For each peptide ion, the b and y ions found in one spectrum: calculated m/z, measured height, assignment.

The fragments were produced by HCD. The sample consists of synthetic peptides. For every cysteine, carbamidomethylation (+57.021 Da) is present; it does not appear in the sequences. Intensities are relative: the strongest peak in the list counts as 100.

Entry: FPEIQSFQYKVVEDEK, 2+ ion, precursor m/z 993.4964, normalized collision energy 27
(147.1128, 28)[y1]  (245.1284, 26)[b2]  (276.1554, 32)[y2]  (374.1711, 60)[b3]
(391.1823, 31)[y3]  (487.2551, 35)[b4]  (520.2249, 38)[y4]  (615.3137, 18)[b5]
(619.2933, 27)[y5]  (702.3457, 22)[b6]  (718.3618, 31)[y6]  (806.9145, 77)[y13^2+]
(846.4567, 14)[y7]  (855.9223, 14)[b14^2+]  (871.4358, 19)[y14^2+]  (919.9622, 100)[y15^2+]
(920.4436, 37)[b15^2+]  (977.4727, 14)[b8]  (1009.5201, 18)[y8]  (1137.5786, 15)[y9]
(1140.5360, 17)[b9]  (1268.6310, 14)[b10]  (1284.6471, 19)[y10]  (1367.6995, 26)[b11]
(1371.6791, 40)[y11]  (1466.7678, 32)[b12]  (1499.7377, 61)[y12]  (1595.8104, 16)[b13]
(1710.8374, 37)[b14]

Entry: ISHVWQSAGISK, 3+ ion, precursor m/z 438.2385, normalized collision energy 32
(147.1128, 23)[y1]  (201.1234, 8)[b2]  (234.1448, 100)[y2]  (238.1474, 2)[y5^2+]
(281.6634, 2)[y6^2+]  (312.1686, 13)[b5^2+]  (338.1823, 51)[b3]  (347.2289, 11)[y3]
(376.1979, 3)[b6^2+]  (404.2504, 72)[y4]  (419.7140, 2)[b7^2+]  (437.2507, 40)[b4]
(475.2875, 37)[y5]  (556.7960, 2)[y10^2+]  (562.3195, 66)[y6]  (600.3120, 5)[y11^2+]
(623.3300, 13)[b5]  (690.3781, 4)[y7]  (751.3886, 5)[b6]  (838.4206, 3)[b7]
(876.4574, 7)[y8]  (966.4792, 2)[b9]  (975.5258, 6)[y9]

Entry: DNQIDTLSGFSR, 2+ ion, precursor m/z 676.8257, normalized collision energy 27
(175.1190, 3)[y1]  (230.0771, 17)[b2]  (262.1510, 9)[y2]  (358.1357, 57)[b3]
(409.2194, 2)[y3]  (466.2408, 19)[y4]  (471.2198, 13)[b4]  (553.2729, 60)[y5]
(562.2908, 4)[y10^2+]  (586.2467, 2)[b5]  (666.3569, 18)[y6]  (687.2944, 3)[b6]
(767.4046, 28)[y7]  (800.3785, 2)[b7]  (882.4316, 100)[y8]  (887.4105, 1)[b8]
(995.5156, 46)[y9]  (1123.5742, 6)[y10]

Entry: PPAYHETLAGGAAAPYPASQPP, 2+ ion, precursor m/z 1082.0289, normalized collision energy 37
(116.0706, 18)[y1]  (213.1234, 100)[y2]  (429.2133, 7)[b4]  (547.7669, 13)[b11^2+]
(566.2722, 8)[b5]  (583.2855, 13)[b12^2+]  (618.8040, 9)[b13^2+]  (695.3148, 13)[b6]
(796.3624, 8)[b7]  (909.4465, 12)[b8]  (980.4836, 11)[b9]  (1094.5265, 10)[b11]
(1165.5636, 17)[b12]  (1236.6007, 16)[b13]  (1307.6378, 22)[b14]  (1567.7540, 6)[b16]

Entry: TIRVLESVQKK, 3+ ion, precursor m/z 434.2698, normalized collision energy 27
(147.1128, 33)[y1]  (215.1390, 11)[b2]  (235.6579, 11)[b4^2+]  (251.6710, 11)[y4^2+]
(275.2078, 17)[y2]  (292.2000, 11)[b5^2+]  (295.1870, 50)[y5^2+]  (356.7213, 11)[b6^2+]
(359.7083, 11)[y6^2+]  (371.2401, 17)[b3]  (400.2372, 11)[b7^2+]  (403.2664, 39)[y3]
(416.2504, 11)[y7^2+]  (470.3085, 56)[b4]  (502.3347, 28)[y4]  (543.8351, 89)[y9^2+]
(583.3926, 67)[b5]  (589.3668, 100)[y5]  (600.3771, 50)[y10^2+]  (712.4352, 56)[b6]
(718.4094, 56)[y6]  (799.4672, 33)[b7]  (898.5356, 11)[b8]

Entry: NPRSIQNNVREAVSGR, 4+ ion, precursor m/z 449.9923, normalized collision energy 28
(160.0899, 2)[y3^2+]  (175.1190, 4)[y1]  (209.6241, 2)[y4^2+]  (228.1217, 2)[b4^2+]
(232.1404, 5)[y2]  (284.6637, 2)[b5^2+]  (319.1725, 34)[y3]  (348.6930, 4)[b6^2+]
(368.2041, 2)[b3]  (387.7145, 11)[y7^2+]  (405.7145, 1)[b7^2+]  (410.5497, 2)[y11^3+]
(418.2408, 6)[y4]  (437.2487, 22)[y8^2+]  (455.2361, 10)[b4]  (489.2780, 2)[y5]
(494.2701, 28)[y9^2+]  (529.2888, 9)[y14^3+]  (551.2916, 100)[y10^2+]  (561.6397, 63)[y15^3+]
(568.3202, 15)[b5]  (615.3209, 33)[y11^2+]  (618.3206, 2)[y6]  (654.8420, 2)[b11^2+]
(690.3605, 6)[b12^2+]  (696.3787, 3)[b6]  (715.3790, 2)[y13^2+]

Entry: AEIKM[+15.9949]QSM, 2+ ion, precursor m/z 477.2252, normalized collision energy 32
(150.0583, 52)[y1]  (201.0870, 100)[b2]  (237.0903, 34)[y2]  (314.1711, 9)[b3]
(365.1489, 5)[y3]  (377.1853, 4)[y6^2+]  (402.6996, 4)[b7^2+]  (442.2660, 4)[b4]
(512.1843, 13)[y4]  (589.3014, 8)[b5]  (640.2793, 39)[y5]  (717.3600, 10)[b6]
(753.3633, 39)[y6]  (804.3920, 6)[b7]

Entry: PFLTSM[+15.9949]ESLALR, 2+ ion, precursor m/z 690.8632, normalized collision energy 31
(175.1190, 13)[y1]  (245.1284, 100)[b2]  (288.2030, 5)[y2]  (358.2125, 23)[b3]
(359.2401, 7)[y3]  (418.2207, 2)[y7^2+]  (459.2602, 7)[b4]  (461.7368, 3)[y8^2+]
(472.3242, 4)[y4]  (512.2606, 3)[y9^2+]  (546.2922, 2)[b5]  (559.3562, 14)[y5]
(568.8026, 4)[y10^2+]  (642.3369, 2)[y11^2+]  (688.3988, 12)[y6]  (835.4342, 11)[y7]
(922.4662, 30)[y8]  (1023.5139, 46)[y9]  (1136.5980, 34)[y10]  (1283.6664, 10)[y11]

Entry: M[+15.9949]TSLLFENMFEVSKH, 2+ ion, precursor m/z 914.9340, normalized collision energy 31
(156.0768, 69)[y1]  (249.0903, 100)[b2]  (284.1717, 12)[y2]  (336.1224, 25)[b3]
(371.2037, 33)[y3]  (449.2065, 30)[b4]  (470.2722, 20)[y4]  (562.2905, 9)[b5]
(599.3148, 11)[y5]  (690.8345, 5)[y11^2+]  (746.3832, 12)[y6]  (747.3765, 11)[y12^2+]
(790.8925, 8)[y13^2+]  (877.4236, 13)[y7]  (991.4666, 12)[y8]  (1120.5092, 29)[y9]
(1267.5776, 58)[y10]  (1380.6616, 27)[y11]  (1580.7777, 5)[y13]

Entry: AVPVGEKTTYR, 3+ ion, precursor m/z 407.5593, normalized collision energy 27
(171.1128, 13)[b2]  (175.1190, 3)[y1]  (270.6425, 2)[y4^2+]  (334.6899, 3)[y5^2+]
(338.1823, 3)[y2]  (427.7220, 30)[y7^2+]  (439.2299, 9)[y3]  (477.2562, 33)[y8^2+]
(525.7825, 100)[y9^2+]  (540.2776, 13)[y4]  (668.3726, 8)[y5]  (797.4152, 2)[y6]
(854.4366, 31)[y7]  (953.5051, 6)[y8]

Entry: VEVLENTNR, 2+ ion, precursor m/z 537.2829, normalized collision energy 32
(175.1190, 12)[y1]  (229.1183, 100)[b2]  (328.1867, 22)[b3]  (373.6932, 3)[y6^2+]
(390.2096, 5)[y3]  (423.2274, 4)[y7^2+]  (504.2525, 26)[y4]  (633.2951, 53)[y5]
(746.3792, 69)[y6]  (845.4476, 86)[y7]  (974.4902, 15)[y8]

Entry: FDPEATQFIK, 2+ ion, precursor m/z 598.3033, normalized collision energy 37
(147.1128, 48)[y1]  (260.1969, 25)[y2]  (263.1026, 28)[b2]  (360.1554, 2)[b3]
(407.2653, 38)[y3]  (467.2556, 73)[y8^2+]  (535.3239, 16)[y4]  (560.2351, 4)[b5]
(636.3715, 35)[y5]  (707.4086, 100)[y6]  (789.3414, 2)[b7]  (836.4512, 80)[y7]
(933.5040, 42)[y8]  (1048.5310, 3)[y9]